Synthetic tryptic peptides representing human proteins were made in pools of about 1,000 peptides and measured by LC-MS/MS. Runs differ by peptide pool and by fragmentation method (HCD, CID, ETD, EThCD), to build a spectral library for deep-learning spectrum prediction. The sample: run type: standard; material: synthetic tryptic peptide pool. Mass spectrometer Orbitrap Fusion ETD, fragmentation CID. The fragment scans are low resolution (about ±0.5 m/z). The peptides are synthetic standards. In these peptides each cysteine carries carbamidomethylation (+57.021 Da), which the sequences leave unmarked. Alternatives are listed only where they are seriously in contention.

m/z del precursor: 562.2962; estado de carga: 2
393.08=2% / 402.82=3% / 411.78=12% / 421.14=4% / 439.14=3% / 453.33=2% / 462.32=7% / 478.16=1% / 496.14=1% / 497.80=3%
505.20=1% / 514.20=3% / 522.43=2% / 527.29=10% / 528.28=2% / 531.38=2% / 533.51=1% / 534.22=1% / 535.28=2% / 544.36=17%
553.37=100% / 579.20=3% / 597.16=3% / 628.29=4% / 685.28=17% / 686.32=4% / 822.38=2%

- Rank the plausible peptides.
  EATHGTPAALR
Reliability: firm
Other possibilities: nothing close

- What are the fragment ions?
  precursor-H2O++ at 553.37; y7 at 685.28; y8++ at 411.78; y5 at 527.29; y9++ at 462.32; b4-H2O at 421.14; y7 iso1 at 686.32; y6 at 628.29; b6-H2O at 579.20; y10++ at 497.80; b4 at 439.14; b6 at 597.16; y5 iso1 at 528.28; b5-H2O at 478.16; b5 at 496.14

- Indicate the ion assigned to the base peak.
  The peak at m/z 553.37 is the ion precursor-H2O++, which here means the whole peptide after loss of water.

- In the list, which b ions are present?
  b4, b5 and b6.

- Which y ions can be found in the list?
  y5, y6, y7, y8, y9 and y10.